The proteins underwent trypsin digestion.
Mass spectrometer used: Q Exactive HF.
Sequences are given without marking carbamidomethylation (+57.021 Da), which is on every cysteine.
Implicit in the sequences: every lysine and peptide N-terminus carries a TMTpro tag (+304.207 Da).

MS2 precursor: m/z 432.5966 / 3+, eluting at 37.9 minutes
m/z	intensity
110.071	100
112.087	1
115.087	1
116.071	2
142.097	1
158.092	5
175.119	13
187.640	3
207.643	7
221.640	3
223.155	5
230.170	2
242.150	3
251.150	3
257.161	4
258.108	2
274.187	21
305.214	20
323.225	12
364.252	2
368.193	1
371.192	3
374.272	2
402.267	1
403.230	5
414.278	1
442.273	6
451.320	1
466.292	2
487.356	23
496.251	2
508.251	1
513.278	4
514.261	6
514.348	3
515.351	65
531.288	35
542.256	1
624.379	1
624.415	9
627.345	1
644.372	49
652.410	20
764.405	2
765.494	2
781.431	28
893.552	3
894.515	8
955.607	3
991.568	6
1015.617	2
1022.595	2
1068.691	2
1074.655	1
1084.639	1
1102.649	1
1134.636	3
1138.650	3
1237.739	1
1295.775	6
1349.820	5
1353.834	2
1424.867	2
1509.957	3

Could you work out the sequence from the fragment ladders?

The precursor m/z of 432.5966 at charge 3+ translates to a neutral mass of 1294.768 Da.

The y ladder begins at 19.018 (water plus a proton) and is read from the C-terminus:
y1 175.119: +156.101 = R
y2 274.187: +99.068 = V
y3 403.230: +129.043 = E
y4 531.288: +128.058 = Q
y5 644.372: +113.084 = L/I
y6 781.431: +137.059 = H
y7 894.515: +113.084 = L/I
Interval from the last y ion to the full peptide (MH+): 401.26 = P with the terminal +304.21

Reading from the N-terminal end, the b series starts at a proton (1.007):
b1 402.267: +401.260 = P with the terminal +304.21
b2 515.351: +113.084 = L/I
b3 652.410: +137.059 = H
b4 765.494: +113.084 = L/I
b5 893.552: +128.058 = Q
b6 1022.595: +129.043 = E
Interval from the last b ion to the full peptide (MH+ less H2O): 255.17 = a gap that may be R + V (this step gives no order)

PLHIQEVR, calculated mass 1294.768 Da, is the peptide that was matched. The steps do not tell L from I, so the letters chosen there are not shown by the ladders.

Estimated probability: 99%
Annotation: 110.071 -> imm(H); 112.087 -> imm(R-NH3); 158.092 -> y1-NH3; 175.119 -> y1; 223.155 -> int(LH-CO); 242.150 -> int(IQ); 251.150 -> int(LH); 257.161 -> y2-NH3; 258.108 -> int(QE); 274.187 -> y2; 305.214 -> tag ion; 371.192 -> int(IQE); 374.272 -> a1; 402.267 -> b1; 403.230 -> y3; 487.356 -> a2; 508.251 -> int(HIQE); 513.278 -> y4-H2O; 514.261 -> y4-NH3; 515.351 -> b2; 531.288 -> y4; 624.415 -> a3; 627.345 -> y5-NH3; 644.372 -> y5; 652.410 -> b3; 764.405 -> y6-NH3; 765.494 -> b4; 781.431 -> y6; 893.552 -> b5; 894.515 -> y7; 1022.595 -> b6; 1295.775 -> prec